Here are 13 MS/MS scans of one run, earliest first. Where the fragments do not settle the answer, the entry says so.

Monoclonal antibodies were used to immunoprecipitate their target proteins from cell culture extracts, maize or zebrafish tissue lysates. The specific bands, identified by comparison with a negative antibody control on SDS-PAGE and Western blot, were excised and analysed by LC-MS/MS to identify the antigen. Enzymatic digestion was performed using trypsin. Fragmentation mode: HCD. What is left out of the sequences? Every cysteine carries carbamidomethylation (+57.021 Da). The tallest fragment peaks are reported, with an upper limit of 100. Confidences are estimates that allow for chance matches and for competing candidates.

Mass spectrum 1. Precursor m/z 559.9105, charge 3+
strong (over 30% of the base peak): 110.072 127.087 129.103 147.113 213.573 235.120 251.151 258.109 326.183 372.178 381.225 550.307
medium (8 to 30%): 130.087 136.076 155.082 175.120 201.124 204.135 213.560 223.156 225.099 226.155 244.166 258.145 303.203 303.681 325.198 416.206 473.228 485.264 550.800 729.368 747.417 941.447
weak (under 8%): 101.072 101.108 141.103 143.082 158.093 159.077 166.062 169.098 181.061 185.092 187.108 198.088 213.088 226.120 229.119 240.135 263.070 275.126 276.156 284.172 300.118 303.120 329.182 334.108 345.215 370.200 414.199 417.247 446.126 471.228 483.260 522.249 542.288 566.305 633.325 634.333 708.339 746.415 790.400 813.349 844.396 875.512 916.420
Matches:
#1 ADM[Oxidation]TASGSPDYGQPHK [99%]
Calculated monoisotopic mass: 1676.7100 Da | Bonds covered: 8 of 15 | Protein match: Friend leukemia integration 1 transcription factor (FLI1, Q01543)
Ions assigned: immonium Q 101.072, immonium K 101.108, immonium H 110.072, y(1)-H2O 129.103, y(1)-NH3 130.087, immonium Y 136.076, y(1) 147.113, a(2) 159.077, y(2) 284.172, b(3) 334.108, y(3) 381.225, y(8)^2+ 471.228, y(5) 566.305, y(6) 729.368, y(7) 844.396, y(8) 941.447

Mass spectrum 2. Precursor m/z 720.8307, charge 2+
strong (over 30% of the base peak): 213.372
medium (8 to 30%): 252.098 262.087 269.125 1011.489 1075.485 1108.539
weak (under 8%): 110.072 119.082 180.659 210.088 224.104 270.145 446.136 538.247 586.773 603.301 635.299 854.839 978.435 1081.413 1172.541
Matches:
#1 NGPPPPNM[Oxidation]TTNER [90%]
Calculated monoisotopic mass: 1439.6463 Da | Bonds covered: 4 of 12 | Protein match: Friend leukemia integration 1 transcription factor (FLI1, Q01543)
Ions assigned: b(3)-NH3 252.098, b(3) 269.125, y(9)^2+ 538.247, y(10)^2+ 586.773, y(11)-CH4SO^2+ 603.301, y(11)^2+ 635.299, y(8) 978.435, y(9)-CH4SO 1011.489, y(9) 1075.485, y(10)-CH4SO 1108.539, y(10) 1172.541

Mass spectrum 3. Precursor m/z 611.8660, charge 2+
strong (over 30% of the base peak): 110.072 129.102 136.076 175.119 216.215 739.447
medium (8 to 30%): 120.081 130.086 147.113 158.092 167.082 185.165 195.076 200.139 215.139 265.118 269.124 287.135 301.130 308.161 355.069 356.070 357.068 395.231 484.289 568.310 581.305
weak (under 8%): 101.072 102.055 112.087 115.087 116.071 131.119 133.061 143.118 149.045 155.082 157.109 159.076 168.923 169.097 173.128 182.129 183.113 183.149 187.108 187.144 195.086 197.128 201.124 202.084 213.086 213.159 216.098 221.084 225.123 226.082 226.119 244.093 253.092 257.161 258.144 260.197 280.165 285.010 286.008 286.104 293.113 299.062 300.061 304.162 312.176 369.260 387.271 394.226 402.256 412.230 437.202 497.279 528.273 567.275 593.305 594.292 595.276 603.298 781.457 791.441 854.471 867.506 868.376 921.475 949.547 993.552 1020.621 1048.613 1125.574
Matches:
#1 LVRDPLSPAVR [99%]
Calculated monoisotopic mass: 1221.7194 Da | Bonds covered: 6 of 10 | Protein match: Mitochondrial fission regulator 2 (MTFR2, Q6P444)
Ions assigned: immonium R-NH3 112.087, y(1)-H2O 157.109, y(1)-NH3 158.092, y(1) 175.119, a(2) 185.165, b(2) 213.159, y(2)-NH3 257.161, b(3) 369.260, int PLSP 395.231, b(4) 484.289, y(9)-NH3^2+ 497.279, y(7) 739.447, b(7) 781.457, y(8) 854.471, b(9) 949.547, y(9)-NH3 993.552, a(10) 1020.621, b(10) 1048.613

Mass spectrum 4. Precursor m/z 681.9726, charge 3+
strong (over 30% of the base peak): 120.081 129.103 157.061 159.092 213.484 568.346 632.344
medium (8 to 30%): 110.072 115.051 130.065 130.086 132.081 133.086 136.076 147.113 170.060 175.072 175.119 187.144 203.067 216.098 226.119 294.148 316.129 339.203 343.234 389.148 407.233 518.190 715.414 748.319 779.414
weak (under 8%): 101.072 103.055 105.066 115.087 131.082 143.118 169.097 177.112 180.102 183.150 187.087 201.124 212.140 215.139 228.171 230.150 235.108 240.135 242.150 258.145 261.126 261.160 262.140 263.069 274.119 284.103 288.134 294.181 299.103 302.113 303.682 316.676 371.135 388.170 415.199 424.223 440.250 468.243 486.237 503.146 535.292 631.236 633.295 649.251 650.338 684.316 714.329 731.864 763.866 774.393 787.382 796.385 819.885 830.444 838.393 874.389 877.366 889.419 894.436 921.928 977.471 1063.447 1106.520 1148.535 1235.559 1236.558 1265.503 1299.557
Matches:
#1 SDWEVKEEM[Oxidation]DFPQLM[Oxidation]K [99%]
Calculated monoisotopic mass: 2042.8965 Da | Bonds covered: 13 of 15 | Protein match: Eukaryotic translation initiation factor 3 subunit D (EIF3D, O15371)
Ions assigned: immonium Q 101.072, immonium F 120.081, y(1)-H2O 129.103, y(1)-NH3 130.086, y(1) 147.113, immonium W 159.092, a(2) 175.072, b(2) 203.067, y(2)-CH4SO 230.150, y(2) 294.148, y(5)^2+ 316.676, int PQL 339.203, y(3)-CH4SO 343.234, b(3)-H2O 371.135, b(3) 389.148, y(3) 407.233, int WEV 415.199, int PQLM[Oxidation] 486.237, b(4) 518.190, y(4) 535.292, y(5)-CH4SO 568.346, y(5) 632.344, y(11)^2+ 714.329, y(6)-CH4SO 715.414, y(12)-CH4SO^2+ 731.864, y(12)^2+ 763.866, y(6) 779.414, y(7)-CH4SO 830.444, b(7) 874.389, y(7) 894.436, y(8)-CH4SO 977.471, y(9)-CH4SO 1106.520, y(10)-CH4SO 1235.559, y(10)-CH4SO iso1 1236.558, b(10) 1265.503, y(10) 1299.557

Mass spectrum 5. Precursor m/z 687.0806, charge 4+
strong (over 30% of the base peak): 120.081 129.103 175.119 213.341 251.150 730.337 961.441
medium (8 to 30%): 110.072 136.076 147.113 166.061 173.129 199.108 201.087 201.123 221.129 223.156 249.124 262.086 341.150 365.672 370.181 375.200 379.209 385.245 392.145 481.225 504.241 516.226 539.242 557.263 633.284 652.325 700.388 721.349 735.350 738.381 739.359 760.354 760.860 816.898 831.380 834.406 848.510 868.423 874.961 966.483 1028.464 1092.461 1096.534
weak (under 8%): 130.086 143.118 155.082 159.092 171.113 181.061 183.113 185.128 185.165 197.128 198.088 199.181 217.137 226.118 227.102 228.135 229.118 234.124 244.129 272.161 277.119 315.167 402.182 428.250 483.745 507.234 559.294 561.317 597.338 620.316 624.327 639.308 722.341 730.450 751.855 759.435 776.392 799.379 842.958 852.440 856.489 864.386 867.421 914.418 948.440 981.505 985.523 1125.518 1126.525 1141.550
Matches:
#1 IHQCISINM[Oxidation]LADKLNM[Oxidation]TPEEAER [99%]
Calculated monoisotopic mass: 2744.2932 Da | Bonds covered: 16 of 22 | Protein match: Eukaryotic translation initiation factor 3 subunit E (EIF3E, P60228)
Ions assigned: immonium H 110.072, y(1) 175.119, a(2) 223.156, b(2) 251.150, int SIN 315.167, y(6)^2+ 365.672, b(6)^2+ 370.181, y(3) 375.200, b(3) 379.209, int QCI 402.182, int ISIN 428.250, b(8)^2+ 483.745, y(4) 504.241, b(4) 539.242, b(9)^2+ 557.263, a(5) 624.327, y(5) 633.284, b(5) 652.325, b(6)-H2O 721.349, y(6) 730.337, b(6) 739.359, y(13)^2+ 760.354, y(13)^2+ iso1 760.860, y(14)^2+ 816.898, y(7) 831.380, b(7) 852.440, y(8)-CH4SO 914.418, b(8) 966.483, y(9)-CH4SO 1028.464, y(9) 1092.461, y(10)-CH4SO 1141.550

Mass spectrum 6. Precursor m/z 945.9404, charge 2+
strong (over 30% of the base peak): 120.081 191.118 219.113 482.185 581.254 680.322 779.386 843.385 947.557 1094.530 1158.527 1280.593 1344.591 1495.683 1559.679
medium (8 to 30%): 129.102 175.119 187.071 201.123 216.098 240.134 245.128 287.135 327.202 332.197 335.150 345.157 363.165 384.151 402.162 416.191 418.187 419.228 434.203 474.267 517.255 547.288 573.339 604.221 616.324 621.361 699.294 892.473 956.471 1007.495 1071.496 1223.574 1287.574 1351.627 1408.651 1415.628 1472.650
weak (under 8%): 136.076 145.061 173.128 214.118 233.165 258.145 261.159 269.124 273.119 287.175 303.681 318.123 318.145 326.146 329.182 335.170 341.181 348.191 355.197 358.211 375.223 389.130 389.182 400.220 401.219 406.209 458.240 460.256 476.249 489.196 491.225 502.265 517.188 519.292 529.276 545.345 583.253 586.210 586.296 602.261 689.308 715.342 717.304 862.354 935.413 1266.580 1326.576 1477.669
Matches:
#1 AFISGAGESDIYVVM[Oxidation]CR [99%]
Calculated monoisotopic mass: 1889.8652 Da | Bonds covered: 15 of 16 | Protein match: Isobutyryl-CoA dehydrogenase, mitochondrial (ACAD8, Q9UKU7)
Ions assigned: immonium F 120.081, immonium Y 136.076, int SG 145.061, int IS-CO 173.128, y(1) 175.119, int GE 187.071, a(2) 191.118, int IS 201.123, int SGA 216.098, b(2) 219.113, int FI-CO 233.165, int ISG-H2O 240.134, int ISG 258.145, int FI 261.159, int SGAG 273.119, y(2)-NH3 318.123, int ISGA 329.182, b(3) 332.197, y(2) 335.150, int FIS 348.191, int GESD 389.130, b(4)-H2O 401.219, y(3)-CH4SO 418.187, b(4) 419.228, b(5)-H2O 458.240, b(5) 476.249, y(3) 482.185, y(4)-CH4SO 517.255, a(6) 519.292, b(6)-H2O 529.276, b(6) 547.288, y(4) 581.254, b(7)-H2O 586.296, y(5)-CH4SO 616.324, y(5) 680.322, b(8)-H2O 715.342, y(6)-CH4SO 779.386, y(6) 843.385, y(7)-CH4SO 892.473, b(10) 935.413, y(7) 956.471, y(8)-CH4SO 1007.495, y(8) 1071.496, y(9)-CH4SO 1094.530, y(9) 1158.527, y(10)-CH4SO 1223.574, y(11)-CH4SO 1280.593, y(10) 1287.574, y(11)-H2O 1326.576, y(11) 1344.591, y(12)-CH4SO 1351.627, y(13)-CH4SO 1408.651, y(12) 1415.628, y(13) 1472.650, y(14)-CH4SO 1495.683, y(14) 1559.679

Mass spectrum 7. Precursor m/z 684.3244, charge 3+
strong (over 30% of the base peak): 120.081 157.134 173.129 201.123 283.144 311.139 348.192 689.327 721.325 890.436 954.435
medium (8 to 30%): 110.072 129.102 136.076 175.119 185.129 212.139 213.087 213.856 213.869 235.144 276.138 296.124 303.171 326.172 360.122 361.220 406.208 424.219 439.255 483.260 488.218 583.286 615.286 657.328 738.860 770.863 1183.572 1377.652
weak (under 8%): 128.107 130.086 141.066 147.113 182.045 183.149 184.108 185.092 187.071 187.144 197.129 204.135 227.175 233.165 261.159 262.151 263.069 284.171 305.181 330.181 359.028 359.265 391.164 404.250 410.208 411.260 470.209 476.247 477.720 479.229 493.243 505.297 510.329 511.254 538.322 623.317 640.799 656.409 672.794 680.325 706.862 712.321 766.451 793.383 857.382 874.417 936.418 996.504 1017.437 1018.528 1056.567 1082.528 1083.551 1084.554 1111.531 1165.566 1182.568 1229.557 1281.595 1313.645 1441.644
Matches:
#1 SIFYVPDM[Oxidation]KPSM[Oxidation]FDVSR [99%]
Calculated monoisotopic mass: 2049.9540 Da | Bonds covered: 14 of 16 | Protein match: Heat shock protein 75 kDa, mitochondrial (TRAP1, Q12931)
Ions assigned: immonium F 120.081, immonium Y 136.076, a(2) 173.129, y(1) 175.119, int PS 185.092, int VP 197.129, b(2) 201.123, int PD 213.087, int IF-CO 233.165, int IF 261.159, y(2) 262.151, int DM[Oxidation] 263.069, int M[Oxidation]K 276.138, int FY-CO 283.144, int FY 311.139, b(3)-H2O 330.181, b(3) 348.192, int PDM[Oxidation] 360.122, y(3) 361.220, int DM[Oxidation]K 391.164, int FYV 410.208, y(4) 476.247, y(8)^2+ 477.720, a(4) 483.260, int PDM[Oxidation]K 488.218, b(4)-H2O 493.243, b(4) 511.254, y(10)-CH4SO^2+ 583.286, y(10)^2+ 615.286, y(5) 623.317, y(11)-CH4SO^2+ 640.799, y(11)^2+ 672.794, y(12)-CH4SO^2+ 689.327, y(12)-H2O^2+ 712.321, y(12)^2+ 721.325, y(13)-CH4SO^2+ 738.860, y(13)^2+ 770.863, y(7)-CH4SO 793.383, y(7) 857.382, y(8)-CH4SO 890.436, y(8)-H2O 936.418, y(8) 954.435, y(9)-CH4SO 1018.528, y(9) 1082.528, y(10)-CH4SO 1165.566, y(10) 1229.557, y(12)-CH4SO 1377.652, y(12) 1441.644

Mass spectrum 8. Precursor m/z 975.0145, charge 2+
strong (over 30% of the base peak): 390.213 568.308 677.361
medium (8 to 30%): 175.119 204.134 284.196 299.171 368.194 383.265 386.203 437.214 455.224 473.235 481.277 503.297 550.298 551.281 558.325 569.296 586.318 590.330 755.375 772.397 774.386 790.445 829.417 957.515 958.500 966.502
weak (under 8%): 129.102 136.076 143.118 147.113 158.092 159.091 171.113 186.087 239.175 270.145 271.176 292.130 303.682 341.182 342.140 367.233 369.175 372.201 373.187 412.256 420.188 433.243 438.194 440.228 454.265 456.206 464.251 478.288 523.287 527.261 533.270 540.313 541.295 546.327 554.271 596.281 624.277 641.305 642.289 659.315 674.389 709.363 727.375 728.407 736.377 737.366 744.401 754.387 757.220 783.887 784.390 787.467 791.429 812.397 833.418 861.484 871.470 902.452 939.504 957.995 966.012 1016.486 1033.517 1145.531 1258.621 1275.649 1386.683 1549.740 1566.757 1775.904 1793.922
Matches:
#1 GLIVYQLENQPSEFRR [99%]
Calculated monoisotopic mass: 1948.0167 Da | Bonds covered: 9 of 15
Ions assigned: immonium Y 136.076, a(2) 143.118, y(1)-NH3 158.092, b(2) 171.113, y(1) 175.119, b(3) 284.196, b(4) 383.265, y(3) 478.288, b(5) 546.327, b(6) 674.389, y(6)-NH3 774.386, y(12)^2+ 783.887, y(12)^2+ iso1 784.390, b(7) 787.467, y(13)^2+ 833.418, y(7)-NH3 902.452, prec-H2O^2+ 966.012, prec-NH3^2+ 966.502, y(8)-NH3 1016.486, y(8) 1033.517, y(9)-NH3 1145.531, y(10)-NH3 1258.621, y(10) 1275.649, y(11)-NH3 1386.683, y(12)-NH3 1549.740, y(12) 1566.757

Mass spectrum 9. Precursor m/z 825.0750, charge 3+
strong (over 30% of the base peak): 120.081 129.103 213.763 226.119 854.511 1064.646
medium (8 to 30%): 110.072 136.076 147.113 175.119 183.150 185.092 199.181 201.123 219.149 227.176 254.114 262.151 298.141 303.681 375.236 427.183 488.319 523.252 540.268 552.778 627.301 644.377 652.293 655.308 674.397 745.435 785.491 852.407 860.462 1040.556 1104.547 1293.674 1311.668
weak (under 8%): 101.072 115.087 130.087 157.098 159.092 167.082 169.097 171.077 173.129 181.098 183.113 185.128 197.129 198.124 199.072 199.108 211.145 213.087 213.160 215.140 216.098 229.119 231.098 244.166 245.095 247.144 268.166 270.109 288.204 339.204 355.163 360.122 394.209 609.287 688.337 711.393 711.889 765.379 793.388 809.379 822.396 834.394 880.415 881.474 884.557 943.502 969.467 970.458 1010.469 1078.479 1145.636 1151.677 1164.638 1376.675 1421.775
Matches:
#1 FVPQPAEELSPSSPM[Oxidation]DAWILSR [90%]
Calculated monoisotopic mass: 2472.1995 Da | Bonds covered: 10 of 21 | Protein match: Valine--tRNA ligase, mitochondrial (VARS2, Q5ST30)
Ions assigned: immonium Q 101.072, immonium F 120.081, immonium W 159.092, y(1) 175.119, a(2) 219.149, b(2) 247.144, y(2) 262.151, int PAE 298.141, int PM[Oxidation]D 360.122, y(3) 375.236, int PQPA 394.209, int PAEE 427.183, y(4) 488.319, int PQPAE 523.252, int PAEEL 540.268, y(9)^2+ 552.778, int PAEELS 627.301, int PQPAEE 652.293, y(5) 674.397, y(12)^2+ 688.337, y(6) 745.435, y(7) 860.462, b(8)-H2O 880.415, y(8)-CH4SO 943.502, y(9)-CH4SO 1040.556, y(9) 1104.547, y(12)-CH4SO 1311.668

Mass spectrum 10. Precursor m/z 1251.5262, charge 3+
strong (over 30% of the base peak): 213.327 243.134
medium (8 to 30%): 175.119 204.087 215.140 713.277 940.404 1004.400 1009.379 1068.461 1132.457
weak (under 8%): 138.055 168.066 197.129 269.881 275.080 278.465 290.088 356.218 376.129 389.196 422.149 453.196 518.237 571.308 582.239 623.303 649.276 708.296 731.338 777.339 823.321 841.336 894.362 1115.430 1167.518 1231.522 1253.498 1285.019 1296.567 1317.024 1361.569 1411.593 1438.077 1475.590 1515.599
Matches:
#1 LEITNCFPFPQHTEDDADFDEVQYQMEMM[Oxidation]R [50%]
#2 LEITNCFPFPQHTEDDADFDEVQYQMEM[Oxidation]MR [40%]
Ions assigned (top candidate): y(1) 175.119, a(2) 215.140, b(2) 243.134, int NC 275.080, b(3) 356.218, int TNC 376.129, y(3)-CH4SO 389.196, int NCF 422.149, y(3) 453.196, y(4)-CH4SO 518.237, b(5) 571.308, y(4) 582.239, y(5)-CH4SO 649.276, int PQHTED 708.296, y(5) 713.277, b(6) 731.338, y(6)-CH4SO 777.339, y(6)-H2O 823.321, y(6) 841.336, y(7)-CH4SO 940.404, y(7) 1004.400, y(8)-CH4SO 1068.461, y(8)-NH3 1115.430, y(8) 1132.457, y(9) 1231.522, y(10)-CH4SO 1296.567, y(11)-CH4SO 1411.593, y(23)^2+ 1438.077, y(11) 1475.590

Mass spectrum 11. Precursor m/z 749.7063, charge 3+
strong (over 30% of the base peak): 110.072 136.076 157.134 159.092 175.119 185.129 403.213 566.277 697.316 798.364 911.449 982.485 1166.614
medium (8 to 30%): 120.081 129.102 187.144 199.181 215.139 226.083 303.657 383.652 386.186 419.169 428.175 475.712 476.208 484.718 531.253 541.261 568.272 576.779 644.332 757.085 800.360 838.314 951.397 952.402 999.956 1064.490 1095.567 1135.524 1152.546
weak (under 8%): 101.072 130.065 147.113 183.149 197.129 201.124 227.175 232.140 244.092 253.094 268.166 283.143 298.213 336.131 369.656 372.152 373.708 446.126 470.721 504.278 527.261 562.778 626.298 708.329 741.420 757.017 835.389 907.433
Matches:
#1 QNEQM[Oxidation]HALLAIALTMYPMR [99%]
Calculated monoisotopic mass: 2246.1010 Da | Bonds covered: 12 of 18 | Protein match: Eukaryotic translation initiation factor 3 subunit L (EIF3L, Q9Y262)
Ions assigned: a(1) 101.072, immonium H 110.072, immonium Y 136.076, int AL-CO 157.134, y(1) 175.119, int AL 185.129, int LT-CO 187.144, int LT-H2O 197.129, int LL-CO 199.181, int LT 215.139, b(2)-NH3 226.083, int LL 227.175, int NE 244.092, int ALL 298.213, b(3) 372.152, b(6)-H2O^2+ 383.652, y(3)-NH3 386.186, y(3) 403.213, b(7)-H2O^2+ 419.169, b(7)^2+ 428.175, b(8)-H2O^2+ 475.712, b(8)-NH3^2+ 476.208, b(8)^2+ 484.718, b(9)^2+ 541.261, y(4) 566.277, b(10)^2+ 576.779, y(5) 697.316, y(6) 798.364, b(7)-NH3 838.314, y(7) 911.449, b(8)-NH3 951.397, y(8) 982.485, b(9)-NH3 1064.490, y(9) 1095.567, b(10)-NH3 1135.524, b(10) 1152.546, y(10) 1166.614

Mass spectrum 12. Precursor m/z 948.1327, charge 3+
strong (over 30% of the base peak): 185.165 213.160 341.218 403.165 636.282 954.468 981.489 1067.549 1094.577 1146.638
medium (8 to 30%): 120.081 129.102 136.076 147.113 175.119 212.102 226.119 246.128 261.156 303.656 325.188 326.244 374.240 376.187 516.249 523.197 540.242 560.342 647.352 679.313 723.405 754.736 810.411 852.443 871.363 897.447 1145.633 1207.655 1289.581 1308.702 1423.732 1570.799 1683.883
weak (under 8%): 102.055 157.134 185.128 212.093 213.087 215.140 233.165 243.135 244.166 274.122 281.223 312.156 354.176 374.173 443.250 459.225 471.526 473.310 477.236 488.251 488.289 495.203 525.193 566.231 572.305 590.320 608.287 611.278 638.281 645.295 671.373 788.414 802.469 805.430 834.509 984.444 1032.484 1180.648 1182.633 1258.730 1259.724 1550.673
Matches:
#1 CLEIYPQQADAMELLLGSYPEFVR [99%]
Calculated monoisotopic mass: 2841.3717 Da | Bonds covered: 12 of 23 | Protein match: Ribosomal oxygenase 1 (RIOX1, Q9H6W3)
Ions assigned: immonium E 102.055, immonium F 120.081, immonium Y 136.076, y(1) 175.119, a(2) 246.128, b(2) 274.122, int PQQ 354.176, int MEL 374.173, int EFV 376.187, b(3) 403.165, a(4) 488.251, b(4) 516.249, int PQQAD 540.242, int PQQADA 611.278, y(5) 647.352, b(5) 679.313, y(6) 810.411, y(7) 897.447, y(8) 954.468, b(8) 1032.484, y(9) 1067.549, b(11) 1289.581
Likely co-fragmented peptide: IVLFDTLLEEYSVLNK, 2+, precursor 948.52. Ions: y(1) 147.113, b(2) 213.160, y(2) 261.156, b(3) 326.244, y(3) 374.240, b(4) 473.310, y(5) 560.342, y(6) 723.405, b(7) 802.469, y(7) 852.443, y(8) 981.489, y(9) 1094.577, y(10) 1207.655, y(11) 1308.702, b(12) 1423.732, y(13) 1570.799, y(14) 1683.883

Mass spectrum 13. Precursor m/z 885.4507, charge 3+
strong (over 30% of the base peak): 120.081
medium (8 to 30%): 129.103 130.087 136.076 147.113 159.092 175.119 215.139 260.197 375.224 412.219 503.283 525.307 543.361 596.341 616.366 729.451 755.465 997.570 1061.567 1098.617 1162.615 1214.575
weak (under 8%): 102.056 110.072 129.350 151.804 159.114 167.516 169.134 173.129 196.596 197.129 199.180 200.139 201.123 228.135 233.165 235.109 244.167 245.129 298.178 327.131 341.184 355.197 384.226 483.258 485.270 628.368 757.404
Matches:
#1 GPTGVIATTMTDSFLTGQM[Oxidation]LLQDLK [90%]
Calculated monoisotopic mass: 2653.3343 Da | Bonds covered: 11 of 24 | Protein match: NADPH:adrenodoxin oxidoreductase, mitochondrial (FDXR, P22570)
Ions assigned: immonium F 120.081, y(1)-H2O 129.103, y(1)-NH3 130.087, y(1) 147.113, int LT-H2O 197.129, int LT 215.139, a(3) 228.135, int SF 235.109, y(2) 260.197, int PTGV 355.197, y(3) 375.224, a(5) 384.226, b(5) 412.219, y(4)-H2O 485.270, y(4) 503.283, b(6) 525.307, b(7) 596.341, y(5) 616.366, y(6) 729.451, y(9)-CH4SO 997.570, y(9) 1061.567, y(10)-CH4SO 1098.617, y(10) 1162.615, b(13)-H2O 1214.575